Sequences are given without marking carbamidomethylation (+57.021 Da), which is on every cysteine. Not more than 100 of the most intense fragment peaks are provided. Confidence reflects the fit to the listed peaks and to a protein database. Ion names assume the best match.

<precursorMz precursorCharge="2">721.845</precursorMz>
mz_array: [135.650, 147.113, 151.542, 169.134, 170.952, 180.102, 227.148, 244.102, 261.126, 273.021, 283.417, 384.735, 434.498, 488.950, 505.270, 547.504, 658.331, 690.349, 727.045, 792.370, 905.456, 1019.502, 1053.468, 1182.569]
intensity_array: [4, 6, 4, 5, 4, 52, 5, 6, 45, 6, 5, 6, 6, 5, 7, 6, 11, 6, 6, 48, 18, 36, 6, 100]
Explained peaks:
m/z 1182.569: y11
m/z 792.370: y8
m/z 261.126: b2
m/z 1019.502: y10
m/z 905.456: y9
m/z 505.270: y5
m/z 147.113: y1
Match: IM(ox)YNLSAEGTAEK - 0.99
PTMs: oxidation on M2 | Theoretical neutral mass: 1441.6759 Da | Matched intensity: 65% | Bonds covered: 6 of 12 | Neutral mass: 1441.675 Da | Residues whose order the peaks leave open: I1-M2, S6-E8, G9-E12

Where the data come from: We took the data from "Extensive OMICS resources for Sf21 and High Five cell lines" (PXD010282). The study's record names Spodoptera frugiperda and Trichoplusia ni. The sample: strain: High Five; material: cells; extract: tryptic peptides, high pH reversed-phase prefractionated; method: MaxQuant Andromeda peak list, HCD FTMS. Protein cleavage by trypsin. These are deconvoluted peaks, so an ion of higher charge, the precursor included, can appear at its 1+ m/z.